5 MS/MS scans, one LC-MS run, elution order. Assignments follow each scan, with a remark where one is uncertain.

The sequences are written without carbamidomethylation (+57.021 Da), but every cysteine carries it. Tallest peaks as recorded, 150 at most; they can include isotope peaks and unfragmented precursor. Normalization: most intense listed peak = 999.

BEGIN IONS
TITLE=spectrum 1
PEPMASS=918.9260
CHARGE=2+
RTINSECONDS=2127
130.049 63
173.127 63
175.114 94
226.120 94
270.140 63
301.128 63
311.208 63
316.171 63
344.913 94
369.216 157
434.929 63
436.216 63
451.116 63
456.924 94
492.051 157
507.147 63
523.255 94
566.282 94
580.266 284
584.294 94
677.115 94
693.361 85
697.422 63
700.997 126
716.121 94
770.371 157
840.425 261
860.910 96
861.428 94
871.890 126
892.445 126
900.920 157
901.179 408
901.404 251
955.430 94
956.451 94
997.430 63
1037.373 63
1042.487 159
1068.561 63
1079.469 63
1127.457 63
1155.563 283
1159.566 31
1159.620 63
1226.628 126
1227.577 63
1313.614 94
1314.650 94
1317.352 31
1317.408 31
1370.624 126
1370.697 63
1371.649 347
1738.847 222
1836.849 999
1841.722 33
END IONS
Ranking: {"S[Phospho]LSVGSALSDFLGSSSSR": "50%", "SLS[Phospho]VGSALSDFLGSSSSR": "35%", "SLSVGS[Phospho]ALSDFLGSSSSR": "15%"}
Localization is not certain.
Fragment ions (best match): 1836.85 precursor+; 580.27 y6+; 1155.56 y11+; 840.43 y8+; 1042.49 y10+; 369.22 b4-H3PO4+; 770.37 y16-NH3++; 1226.63 y12+; 523.26 y5+; 584.29 b7-H3PO4+; 955.43 y9+; 1313.61 y13+; 693.36 y7+; 270.14 b3-H3PO4+; 436.22 y4+; 997.43 b10+; 1159.62 b12-H3PO4+

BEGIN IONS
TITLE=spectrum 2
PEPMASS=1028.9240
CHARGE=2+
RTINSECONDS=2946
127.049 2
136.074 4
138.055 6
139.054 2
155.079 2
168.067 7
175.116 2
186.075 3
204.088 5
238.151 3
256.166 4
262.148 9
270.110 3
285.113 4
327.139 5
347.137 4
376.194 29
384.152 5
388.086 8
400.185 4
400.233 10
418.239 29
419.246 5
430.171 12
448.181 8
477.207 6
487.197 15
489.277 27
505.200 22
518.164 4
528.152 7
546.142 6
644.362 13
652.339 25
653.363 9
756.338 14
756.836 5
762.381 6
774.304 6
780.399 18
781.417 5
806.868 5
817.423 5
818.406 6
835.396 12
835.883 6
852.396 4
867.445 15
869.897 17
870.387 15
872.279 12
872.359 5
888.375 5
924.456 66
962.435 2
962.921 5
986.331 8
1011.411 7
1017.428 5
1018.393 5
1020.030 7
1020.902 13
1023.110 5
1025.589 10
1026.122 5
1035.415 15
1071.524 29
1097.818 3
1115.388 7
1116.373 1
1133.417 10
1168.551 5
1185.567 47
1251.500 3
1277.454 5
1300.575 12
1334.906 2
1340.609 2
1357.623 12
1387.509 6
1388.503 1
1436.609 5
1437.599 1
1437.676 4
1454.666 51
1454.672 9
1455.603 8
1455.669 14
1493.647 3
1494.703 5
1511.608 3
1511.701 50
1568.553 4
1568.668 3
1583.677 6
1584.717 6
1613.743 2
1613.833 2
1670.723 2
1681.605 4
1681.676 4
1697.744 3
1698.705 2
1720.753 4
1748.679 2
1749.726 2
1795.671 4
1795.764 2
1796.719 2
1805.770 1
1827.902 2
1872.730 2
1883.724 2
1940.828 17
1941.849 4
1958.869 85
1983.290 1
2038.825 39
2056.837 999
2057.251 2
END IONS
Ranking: {"YGS[Phospho]GTGPGDNFGSQYLNSR": "80%", "YGSGT[Phospho]GPGDNFGSQYLNSR": "20%"}
Localization is not certain.
Fragment ions (best match): 2056.84 precursor+; 924.46 y8+; 1454.67 y13+; 1511.70 y14+; 1185.57 y10+; 376.19 y3+; 1071.52 y9+; 489.28 y4+; 652.34 y5+; 505.20 b6-H3PO4+; 780.40 y6+; 869.90 y17-H3PO4++; 1035.42 b11-H3PO4+; 867.45 y7+; 1455.67 y13+ isotope; 756.34 y14++; 872.28 b9+; 1357.62 y12+; 835.40 y16++; 1300.58 y11+; 262.15 y2+; 448.18 b5-H3PO4+; 986.33 b10+; 388.09 b3+; 528.15 b5-H2O+; 1115.39 b11-H2O+; 1387.51 b14-H2O+; 774.30 b9-H3PO4+; 762.38 y6-H2O+; 1583.68 b16-H3PO4+; 1168.55 y10-NH3+; 384.15 internal PGDN; 1277.45 b13+; 756.84 y14++ isotope; 806.87 y15++; 347.14 b4-H3PO4+; 136.07 imm(Y); 1795.67 b17+; 1568.55 b15+; 1681.68 b16+; 270.11 internal PGD; 1697.74 b17-H3PO4+; 175.12 y1+; 1340.61 y12-NH3+; 1116.37 b11-NH3+; 1388.50 b14-H2O+ isotope

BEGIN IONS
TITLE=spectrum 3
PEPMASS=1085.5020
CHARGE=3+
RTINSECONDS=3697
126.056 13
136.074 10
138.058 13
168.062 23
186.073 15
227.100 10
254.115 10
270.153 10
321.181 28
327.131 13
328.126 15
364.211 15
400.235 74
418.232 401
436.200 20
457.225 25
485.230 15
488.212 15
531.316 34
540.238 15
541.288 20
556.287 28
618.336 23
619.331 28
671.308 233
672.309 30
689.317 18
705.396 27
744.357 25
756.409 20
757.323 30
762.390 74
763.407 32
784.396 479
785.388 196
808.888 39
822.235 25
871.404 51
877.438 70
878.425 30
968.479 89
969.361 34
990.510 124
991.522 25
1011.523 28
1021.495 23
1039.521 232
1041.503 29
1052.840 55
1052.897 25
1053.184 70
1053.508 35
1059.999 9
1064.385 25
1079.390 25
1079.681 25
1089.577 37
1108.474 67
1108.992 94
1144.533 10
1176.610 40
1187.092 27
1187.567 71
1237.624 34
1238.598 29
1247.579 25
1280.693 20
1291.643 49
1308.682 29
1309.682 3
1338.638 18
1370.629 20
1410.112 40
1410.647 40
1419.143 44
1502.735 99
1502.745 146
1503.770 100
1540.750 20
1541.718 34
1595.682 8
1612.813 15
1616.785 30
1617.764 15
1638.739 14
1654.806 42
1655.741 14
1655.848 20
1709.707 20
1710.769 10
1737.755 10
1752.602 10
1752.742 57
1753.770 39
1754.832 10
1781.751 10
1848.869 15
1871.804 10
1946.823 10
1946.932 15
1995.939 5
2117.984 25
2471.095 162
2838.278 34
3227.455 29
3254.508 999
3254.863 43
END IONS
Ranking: {"RGNEVDIPSAPTAS[Phospho]YNPNDSVLDGSSLPSSK": "90%"}
Error: +2.0 ppm
Fragment ions: 3254.51 precursor+; 784.40 b7+; 418.23 y4+; 671.31 b6+; 1039.52 b10+; 2471.10 y24+; 990.51 y10+; 1502.74 y15+; 968.48 b9+; 762.39 y8+; 877.44 y9+; 1053.18 precursor-H3PO4+++ isotope; 1108.47 y21++; 1752.74 b16+; 1052.84 precursor-H3PO4+++; 1291.64 y13+; 1419.14 b27++; 1654.81 b16-H3PO4+; 1176.61 y12+; 1410.11 b27-H2O++; 1410.65 b27-NH3++; 808.89 y16++; 1089.58 y11+; 531.32 y5+; 1237.62 b12+; 672.31 b6+ isotope; 1616.79 y16+; 1308.68 b13+; 321.18 y3+; 556.29 b5+; 1011.52 a10+; 2117.98 y21-H3PO4+; 618.34 y6+; 1021.50 b10-H2O+; 1540.75 b15-H3PO4+; 1848.87 y18-H3PO4+; 1638.74 b15+; 327.13 internal PND; 1946.82 y18+; 136.07 imm(Y); 1309.68 b13+ isotope

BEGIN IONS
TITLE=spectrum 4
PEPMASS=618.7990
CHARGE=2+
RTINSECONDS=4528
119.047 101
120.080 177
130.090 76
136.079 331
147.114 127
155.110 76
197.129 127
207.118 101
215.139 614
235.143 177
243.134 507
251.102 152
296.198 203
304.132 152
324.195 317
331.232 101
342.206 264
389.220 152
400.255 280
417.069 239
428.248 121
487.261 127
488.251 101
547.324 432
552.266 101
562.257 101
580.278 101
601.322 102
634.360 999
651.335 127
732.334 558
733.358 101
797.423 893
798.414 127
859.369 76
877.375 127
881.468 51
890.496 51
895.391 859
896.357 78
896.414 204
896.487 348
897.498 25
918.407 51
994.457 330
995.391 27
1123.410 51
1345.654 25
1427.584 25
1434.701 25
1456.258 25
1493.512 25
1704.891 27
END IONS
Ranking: {"ELVYSFS[Phospho]LAK": "99%"}
Error: -0.4 ppm
Fragment ions: 634.36 y6-H3PO4+; 797.42 y7-H3PO4+; 895.39 y7+; 215.14 a2+; 732.33 y6+; 243.13 b2+; 547.32 y5-H3PO4+; 896.49 y8-H3PO4+; 136.08 imm(Y); 994.46 y8+; 324.20 b3-H2O+; 400.26 y4-H3PO4+; 342.21 b3+; 120.08 imm(F); 251.10 internal YS; 147.11 y1+; 487.26 b4-H2O+; 877.38 y7-H2O+; 331.23 y3+

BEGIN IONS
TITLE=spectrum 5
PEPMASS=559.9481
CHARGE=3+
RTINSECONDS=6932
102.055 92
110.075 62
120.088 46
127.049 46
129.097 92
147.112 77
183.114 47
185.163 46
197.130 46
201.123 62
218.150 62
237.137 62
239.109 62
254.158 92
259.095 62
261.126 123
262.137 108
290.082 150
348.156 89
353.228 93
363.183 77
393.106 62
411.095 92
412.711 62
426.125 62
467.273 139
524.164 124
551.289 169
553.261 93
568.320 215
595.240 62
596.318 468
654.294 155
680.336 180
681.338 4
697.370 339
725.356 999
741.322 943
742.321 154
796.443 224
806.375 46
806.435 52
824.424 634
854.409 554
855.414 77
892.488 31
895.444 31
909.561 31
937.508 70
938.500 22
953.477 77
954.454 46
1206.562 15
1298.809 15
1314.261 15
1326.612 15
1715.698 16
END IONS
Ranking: {"IS[Phospho]ILAFEVANT[Phospho]IVK": "45%", "none of these": "55%"}
Fragment ions: 725.36 b6+; 824.42 y7+; 854.41 b7+; 697.37 a6+; 102.06 imm(E); 348.16 internal AFE; 147.11 y1+; 363.18 y6++; 855.41 b7+ isotope; 953.48 b8+; 412.71 y7++; 183.11 b2-H3PO4+

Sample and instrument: Experimental condition: organism: Physcomitrella patens. Protease used: trypsin. The instrument used was TripleTOF 5600.